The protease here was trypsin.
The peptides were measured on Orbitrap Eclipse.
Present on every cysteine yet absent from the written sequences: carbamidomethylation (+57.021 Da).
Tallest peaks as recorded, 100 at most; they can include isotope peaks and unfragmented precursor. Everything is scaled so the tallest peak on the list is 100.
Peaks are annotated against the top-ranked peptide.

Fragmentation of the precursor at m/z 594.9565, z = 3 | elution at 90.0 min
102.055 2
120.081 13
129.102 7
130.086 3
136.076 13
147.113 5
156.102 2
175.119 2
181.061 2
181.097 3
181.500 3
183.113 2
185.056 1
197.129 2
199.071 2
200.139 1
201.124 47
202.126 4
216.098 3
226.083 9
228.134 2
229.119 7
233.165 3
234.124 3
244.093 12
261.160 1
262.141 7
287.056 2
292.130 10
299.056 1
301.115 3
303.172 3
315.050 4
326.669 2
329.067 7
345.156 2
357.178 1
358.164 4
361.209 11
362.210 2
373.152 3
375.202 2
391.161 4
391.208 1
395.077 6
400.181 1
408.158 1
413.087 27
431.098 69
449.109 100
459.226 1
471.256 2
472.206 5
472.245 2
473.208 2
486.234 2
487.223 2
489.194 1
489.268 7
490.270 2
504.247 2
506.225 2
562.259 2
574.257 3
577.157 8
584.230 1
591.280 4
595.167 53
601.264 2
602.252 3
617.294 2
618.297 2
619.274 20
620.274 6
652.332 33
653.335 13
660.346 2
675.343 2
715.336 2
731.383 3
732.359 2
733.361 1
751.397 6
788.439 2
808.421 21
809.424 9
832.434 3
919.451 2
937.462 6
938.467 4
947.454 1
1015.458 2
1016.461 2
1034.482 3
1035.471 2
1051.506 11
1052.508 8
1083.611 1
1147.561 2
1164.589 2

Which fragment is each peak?
a2: 201.124
y5: 652.332
y7: 808.421
b5: 619.274
y5 M+1: 653.335
imm. Y: 136.076
imm. F: 120.081
y3: 361.209
y9: 1051.506
y7 M+1: 809.424
y9 M+1: 1052.508
y2: 262.141
y4: 489.268
b2: 229.119
y1-H2O: 129.102
y6: 751.397
b5 M+1: 620.274
y8: 937.462
b4: 472.206
y1: 147.113
int. ENF: 391.161
a2 M+1: 202.126
a5: 591.280
b3: 358.164
y8 M+1: 938.467
y9-NH3: 1034.482
b5-NH3: 602.252
y1-NH3: 130.086
int. ENF-H2O: 373.152
int. NEG: 301.115
int. NFI: 375.202
int. IENF: 504.247
y5++: 326.669
y4-NH3: 472.245
y8-H2O: 919.451
int. YQVD: 506.225
b5-H2O: 601.264
y4-H2O: 471.256
imm. E: 102.055
y10: 1164.589
y3 M+1: 362.210
b6: 732.359
b6-NH3: 715.336
b4 M+1: 473.208
int. VYQV: 490.270
y10-NH3: 1147.561
int. IEN: 357.178
int. NEGV: 400.181
b6 M+1: 733.361

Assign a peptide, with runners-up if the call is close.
{"DIENFINEGVYQVDK": 0.99}